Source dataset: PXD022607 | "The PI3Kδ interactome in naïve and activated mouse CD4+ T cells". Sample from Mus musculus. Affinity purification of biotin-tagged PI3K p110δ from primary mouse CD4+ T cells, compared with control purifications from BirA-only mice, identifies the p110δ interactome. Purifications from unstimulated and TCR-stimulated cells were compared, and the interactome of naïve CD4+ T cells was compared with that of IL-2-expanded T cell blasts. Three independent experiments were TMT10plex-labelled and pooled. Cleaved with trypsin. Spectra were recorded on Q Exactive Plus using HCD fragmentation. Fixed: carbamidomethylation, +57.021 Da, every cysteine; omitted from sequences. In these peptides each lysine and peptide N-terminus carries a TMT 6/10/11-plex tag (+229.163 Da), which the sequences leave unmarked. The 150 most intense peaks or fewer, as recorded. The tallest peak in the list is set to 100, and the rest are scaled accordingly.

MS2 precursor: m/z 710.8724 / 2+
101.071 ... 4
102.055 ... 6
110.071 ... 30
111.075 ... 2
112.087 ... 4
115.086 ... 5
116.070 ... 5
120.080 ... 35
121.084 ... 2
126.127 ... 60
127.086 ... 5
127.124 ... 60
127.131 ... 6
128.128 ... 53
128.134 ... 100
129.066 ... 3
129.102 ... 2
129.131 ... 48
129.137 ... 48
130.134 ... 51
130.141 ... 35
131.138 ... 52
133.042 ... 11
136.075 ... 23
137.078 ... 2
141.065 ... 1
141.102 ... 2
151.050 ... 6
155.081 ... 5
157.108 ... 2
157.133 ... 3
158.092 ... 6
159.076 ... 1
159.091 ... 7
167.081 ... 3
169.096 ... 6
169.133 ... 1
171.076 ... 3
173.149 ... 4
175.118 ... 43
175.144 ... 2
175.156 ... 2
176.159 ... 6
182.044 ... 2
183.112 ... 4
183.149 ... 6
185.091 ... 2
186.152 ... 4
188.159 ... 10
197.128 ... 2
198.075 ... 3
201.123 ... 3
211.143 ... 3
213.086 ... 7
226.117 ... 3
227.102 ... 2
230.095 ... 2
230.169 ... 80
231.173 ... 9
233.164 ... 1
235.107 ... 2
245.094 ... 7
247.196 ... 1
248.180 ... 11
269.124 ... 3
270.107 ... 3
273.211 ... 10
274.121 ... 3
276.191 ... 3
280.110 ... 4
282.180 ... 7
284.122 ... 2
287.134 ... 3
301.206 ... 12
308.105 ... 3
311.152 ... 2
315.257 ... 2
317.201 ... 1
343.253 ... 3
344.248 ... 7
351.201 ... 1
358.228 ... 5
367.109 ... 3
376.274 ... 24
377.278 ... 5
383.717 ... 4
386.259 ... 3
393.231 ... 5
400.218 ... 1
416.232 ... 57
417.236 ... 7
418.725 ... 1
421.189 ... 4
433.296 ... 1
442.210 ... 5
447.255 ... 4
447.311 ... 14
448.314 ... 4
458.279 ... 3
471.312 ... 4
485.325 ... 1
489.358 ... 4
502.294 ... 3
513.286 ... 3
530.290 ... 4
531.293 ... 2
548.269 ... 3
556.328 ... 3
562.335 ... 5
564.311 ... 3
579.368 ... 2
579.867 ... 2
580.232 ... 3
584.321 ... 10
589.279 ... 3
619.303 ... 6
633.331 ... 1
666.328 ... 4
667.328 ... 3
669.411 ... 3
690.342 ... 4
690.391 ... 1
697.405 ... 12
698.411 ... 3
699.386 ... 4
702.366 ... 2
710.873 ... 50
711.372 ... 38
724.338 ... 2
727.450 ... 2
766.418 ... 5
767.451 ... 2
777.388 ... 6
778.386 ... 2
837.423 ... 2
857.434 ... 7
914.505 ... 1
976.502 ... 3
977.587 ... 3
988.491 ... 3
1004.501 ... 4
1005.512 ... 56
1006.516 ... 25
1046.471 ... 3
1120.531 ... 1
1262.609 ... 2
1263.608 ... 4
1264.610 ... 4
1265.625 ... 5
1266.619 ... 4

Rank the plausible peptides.
ADPALCFLER [99%]

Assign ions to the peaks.
ion	m/z
tag reporter	128.134
intact tag	230.169
tag reporter	127.124
tag reporter	126.127
b(2)	416.232
y(8)	1005.512
tag reporter	128.128
tag reporter	131.138
tag reporter	130.134
prec^2	710.873
tag reporter	129.137
tag reporter	129.131
y(1)	175.118
prec^2 isotope	711.372
tag reporter	130.141
immonium F	120.080
y(8) isotope	1006.516
b(5)	697.405
b(1)	301.206
immonium C(cam)	133.042
b(4)	584.321
a(1)	273.211
intact tag isotope	231.173
b(2) isotope	417.236
b(6)	857.434
PAL internal	282.180
y(1)-17	158.092
tag reporter	127.131
immonium E	102.055
PALC internal	442.210
b(7)	1004.501
LCF internal	421.189
immonium R-17	112.087
b(5) isotope	698.411
y(4)	564.311
b(3)	513.286
y(8)-17	988.491
PALCF internal	589.279
a(4)	556.328
a(5)	669.411
y(2)-17	287.134
a(7)	976.502
y(6)	837.423
y(5)	724.338
immonium F isotope	121.084
DPA internal	284.122
y(1)-18	157.108
prec-17^2	702.366
y(9)	1120.531
y(3)-17	400.218

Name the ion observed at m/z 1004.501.
m/z 1004.501 is assigned as b(7), that is, the first 7 residues (ADPALCF), charge 1+.

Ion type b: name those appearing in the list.
b1, b2, b3, b4, b5, b6 and b7.